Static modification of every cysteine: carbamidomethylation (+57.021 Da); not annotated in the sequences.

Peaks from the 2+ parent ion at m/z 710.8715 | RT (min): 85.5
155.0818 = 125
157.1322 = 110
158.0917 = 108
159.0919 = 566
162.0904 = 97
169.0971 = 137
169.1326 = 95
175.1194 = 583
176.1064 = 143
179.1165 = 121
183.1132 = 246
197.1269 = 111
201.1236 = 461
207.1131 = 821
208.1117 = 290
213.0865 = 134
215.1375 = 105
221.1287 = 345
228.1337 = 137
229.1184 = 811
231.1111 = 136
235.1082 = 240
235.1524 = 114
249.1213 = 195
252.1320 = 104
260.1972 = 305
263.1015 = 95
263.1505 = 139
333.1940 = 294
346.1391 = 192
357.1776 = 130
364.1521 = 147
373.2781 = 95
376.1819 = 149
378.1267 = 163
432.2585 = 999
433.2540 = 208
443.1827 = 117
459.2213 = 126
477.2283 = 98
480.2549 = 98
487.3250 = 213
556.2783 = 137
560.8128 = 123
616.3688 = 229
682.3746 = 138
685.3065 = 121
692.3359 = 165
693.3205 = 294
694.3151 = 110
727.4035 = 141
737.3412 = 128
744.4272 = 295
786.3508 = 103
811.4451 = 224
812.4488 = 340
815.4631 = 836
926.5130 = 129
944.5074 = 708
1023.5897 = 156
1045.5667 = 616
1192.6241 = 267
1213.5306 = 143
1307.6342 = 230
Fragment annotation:
mz,ion
260.1972,y2 +IK
373.2781,y3 +I
487.3250,y4 +N
616.3688,y5 +E
744.4272,y6 +Q
815.4631,y7 +A
944.5074,y8 +E
1192.6241,y10 +FT
229.1184,b2 +LD
727.4035,y6-NH3
459.2213,b4-H2O
201.1236,a2
346.1391,int DFT-H2O
357.1776,int ENI
364.1521,int DFT
Best match: LDFTEAQENIIK
Match probability: 99%
Lower-ranked matches: none
PTMs: none | Elemental formula: C63H101N15O22 | Bonds covered: 8 of 11 | From protein: Kinesin-like protein 14A (100145908, A1E130) | Position in protein: 236-247 | Measured neutral mass: 1419.728 Da

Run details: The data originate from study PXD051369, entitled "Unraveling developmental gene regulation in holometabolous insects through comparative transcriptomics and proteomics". Biological source: Bombyx mori. Experimental condition: material: whole animal; time: egg, freshly laid (white); stage: egg. Proteolysis was carried out with trypsin. Acquired on Orbitrap Exploris 480 with HCD.